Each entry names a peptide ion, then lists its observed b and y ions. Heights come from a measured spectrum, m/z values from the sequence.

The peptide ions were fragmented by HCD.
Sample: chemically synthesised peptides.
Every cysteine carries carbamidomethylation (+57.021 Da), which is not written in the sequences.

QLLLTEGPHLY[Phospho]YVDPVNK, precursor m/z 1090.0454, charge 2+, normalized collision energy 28
147.113 30 (y1)
242.150 90 (b2)
261.156 290 (y2)
355.234 100 (b3)
457.277 1000 (y4)
468.318 30 (b4)
572.304 70 (y5)
741.345 30 (y12++)
856.390 70 (y14++)
912.932 80 (y15++)
969.474 60 (y16++)
1077.465 70 (y8)
1190.549 30 (y9)
1424.661 30 (y11)
1481.682 110 (y12)
1607.787 20 (b13)
1711.773 30 (y14)
1722.814 30 (b14)

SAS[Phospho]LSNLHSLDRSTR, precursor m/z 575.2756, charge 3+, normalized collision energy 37
159.076 120 (b2)
175.119 90 (y1)
260.154 70 (y4++)
276.167 20 (y2)
317.667 10 (y5++)
326.075 30 (b3)
363.199 50 (y3)
374.209 30 (y6++)
417.725 140 (y7++)
486.254 370 (y8++)
519.300 120 (y4)
542.797 190 (y9++)
599.818 290 (y10++)
634.327 150 (y5)
643.334 1000 (y11++)
699.876 280 (y12++)
834.443 20 (y7)
971.502 10 (y8)

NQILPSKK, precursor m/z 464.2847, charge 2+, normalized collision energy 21
147.113 150 (y1)
243.109 910 (b2)
356.193 390 (b3)
407.263 150 (y7++)
459.293 430 (y4)
469.277 180 (b4)
572.377 510 (y5)
685.461 1000 (y6)
781.457 20 (b7)

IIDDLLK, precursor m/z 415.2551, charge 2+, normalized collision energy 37
147.113 780 (y1)
227.175 220 (b2)
260.197 1000 (y2)
342.202 80 (b3)
373.281 330 (y3)
457.229 420 (b4)
488.308 290 (y4)
570.313 20 (b5)
603.335 590 (y5)
716.419 400 (y6)

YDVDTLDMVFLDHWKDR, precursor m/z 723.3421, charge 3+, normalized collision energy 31
175.119 200 (y1)
279.098 1000 (b2)
290.146 50 (y2)
371.193 70 (y5++)
378.166 70 (b3)
418.241 70 (y3)
485.249 30 (y7++)
493.193 90 (b4)
558.783 140 (y8++)
594.241 40 (b5)
604.320 130 (y4)
608.317 70 (y9++)
673.837 210 (y10++)
731.351 380 (y11++)
741.379 330 (y5)
787.893 330 (y12++)
838.417 390 (y13++)
856.406 210 (y6)
895.930 740 (y14++)
945.464 500 (y15++)
969.490 180 (y7)
1002.978 260 (y16++)
1116.558 360 (y8)
1215.627 120 (y9)
1346.667 50 (y10)
1461.694 80 (y11)

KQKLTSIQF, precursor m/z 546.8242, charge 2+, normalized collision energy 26
166.086 170 (y1)
257.161 60 (b2)
294.145 560 (y2)
385.256 80 (b3)
400.255 100 (b7++)
407.229 50 (y3)
464.285 1000 (b8++)
494.261 40 (y4)
498.340 150 (b4)
595.309 50 (y5)
599.388 160 (b5)
686.420 120 (b6)
708.393 50 (y6)
799.504 850 (b7)
836.488 160 (y7)
927.562 190 (b8)
964.546 230 (y8)

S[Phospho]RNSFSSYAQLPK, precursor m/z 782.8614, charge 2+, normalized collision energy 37
147.113 170 (y1)
244.166 1000 (y2)
357.250 110 (y3)
485.308 20 (y4)
556.345 20 (y5)
672.250 10 (b5)
699.362 30 (y12++)
759.282 10 (b6)
846.314 30 (b7)
1009.378 20 (b8)
1080.415 40 (b9)
1127.573 40 (y10)
1208.473 40 (b10)
1241.616 20 (y11)
1321.557 10 (b11)

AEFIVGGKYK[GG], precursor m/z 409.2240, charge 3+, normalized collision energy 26
201.087 650 (b2)
261.156 500 (y1)
276.661 50 (y3++)
305.171 110 (y4++)
333.682 50 (y5++)
348.155 230 (b3)
383.216 150 (y6++)
424.219 130 (y2)
439.758 20 (y7++)
461.239 110 (b4)
513.293 30 (y8++)
552.314 170 (y3)
609.336 420 (y4)
666.357 930 (y5)
765.425 1000 (y6)
878.509 50 (y7)

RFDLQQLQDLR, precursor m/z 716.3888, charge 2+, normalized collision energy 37
175.119 220 (y1)
288.203 1000 (y2)
304.177 30 (b2)
330.677 10 (b5++)
394.706 10 (b6++)
403.230 10 (y3)
419.204 230 (b3)
531.289 10 (y4)
532.288 60 (b4)
644.373 30 (y5)
660.346 90 (b5)
772.431 30 (y6)
788.405 90 (b6)
900.490 30 (y7)
901.489 50 (b7)
1013.574 160 (y8)
1029.548 40 (b8)
1144.575 460 (b9)
1257.659 20 (b10)
1275.669 60 (y10)

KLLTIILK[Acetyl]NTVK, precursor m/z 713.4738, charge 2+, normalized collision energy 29
147.113 337 (y1)
242.186 228 (b2)
246.181 109 (y2)
347.229 54 (y3)
355.270 228 (b3)
456.318 152 (b4)
461.272 130 (y4)
569.402 261 (b5)
590.887 54 (b10++)
631.377 315 (y5)
682.486 196 (b6)
744.461 446 (y6)
795.570 130 (b7)
857.545 913 (y7)
965.676 65 (b8)
970.630 456 (y8)
1071.677 859 (y9)
1184.761 1000 (y10)
1297.845 348 (y11)

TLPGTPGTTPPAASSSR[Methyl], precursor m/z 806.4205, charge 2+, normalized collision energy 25
215.139 10 (b2)
470.261 50 (b5)
571.794 180 (y12++)
622.318 20 (y13++)
699.355 1000 (y15++)
755.897 10 (y16++)
786.410 110 (y8)
826.430 10 (b9)
887.458 30 (y9)
1045.527 10 (y11)
1142.580 220 (y12)
1397.702 20 (y15)

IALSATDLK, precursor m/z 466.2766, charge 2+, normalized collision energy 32
147.113 100 (y1)
185.128 930 (b2)
260.197 410 (y2)
298.213 40 (b3)
374.216 30 (y7++)
375.224 130 (y3)
476.271 170 (y4)
547.309 260 (y5)
634.341 830 (y6)
672.356 30 (b7)
747.425 1000 (y7)
818.462 660 (y8)

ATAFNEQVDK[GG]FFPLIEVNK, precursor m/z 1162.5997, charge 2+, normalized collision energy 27
147.113 20 (y1)
173.092 20 (b2)
244.129 50 (b3)
261.156 210 (y2)
360.224 180 (y3)
391.198 30 (b4)
489.267 590 (y4)
505.241 70 (b5)
602.351 160 (y5)
634.283 110 (b6)
715.435 40 (y6)
762.342 110 (b7)
812.488 1000 (y7)
845.962 20 (y13++)
861.410 190 (b8)
910.483 40 (y14++)
918.470 40 (b15++)
959.556 440 (y8)
967.505 100 (y15++)
976.437 100 (b9)
982.991 20 (b16++)
1032.526 40 (b17++)
1041.039 80 (y16++)
1076.557 90 (y17++)
1106.625 300 (y9)
1127.081 20 (y18++)
1218.575 80 (b10)
1348.762 150 (y10)
1365.643 120 (b11)
1463.789 340 (y11)
1512.712 200 (b12)
1562.858 180 (y12)
1690.916 80 (y13)
1722.849 30 (b14)
1819.959 30 (y14)
1835.933 70 (b15)